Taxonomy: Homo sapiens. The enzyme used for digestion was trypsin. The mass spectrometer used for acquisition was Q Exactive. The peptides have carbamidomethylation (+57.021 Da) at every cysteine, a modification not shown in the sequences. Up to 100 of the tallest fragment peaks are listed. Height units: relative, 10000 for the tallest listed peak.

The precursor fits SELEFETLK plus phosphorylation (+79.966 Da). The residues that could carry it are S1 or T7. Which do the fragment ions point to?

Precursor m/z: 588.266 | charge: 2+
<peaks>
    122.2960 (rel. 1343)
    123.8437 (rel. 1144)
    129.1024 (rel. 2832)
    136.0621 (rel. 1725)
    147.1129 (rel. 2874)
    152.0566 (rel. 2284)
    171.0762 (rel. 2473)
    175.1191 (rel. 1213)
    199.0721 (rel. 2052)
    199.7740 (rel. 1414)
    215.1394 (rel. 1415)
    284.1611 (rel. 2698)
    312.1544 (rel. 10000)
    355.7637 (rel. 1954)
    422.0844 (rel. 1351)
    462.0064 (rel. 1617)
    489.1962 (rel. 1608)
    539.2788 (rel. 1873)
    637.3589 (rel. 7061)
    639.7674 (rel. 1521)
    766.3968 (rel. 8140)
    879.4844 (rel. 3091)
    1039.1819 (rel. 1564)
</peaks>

Modification at S1 explains y(5)+ at 637.3589, y(6)+ at 766.3968 and y(7)+ at 879.4844; modification at T7 does not. Localized to S1: S[Phospho]ELEFETLK.

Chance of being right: 99%
Peak identities: 129.1024 is y(1)-H2O+, 147.1129 is y(1)+, 199.0721 is b(2)-H3PO4+, 215.1394 is internal-TL, 312.1544 is b(3)-H3PO4+, 539.2788 is prec-H3PO4++, 637.3589 is y(5)+, 766.3968 is y(6)+, 879.4844 is y(7)+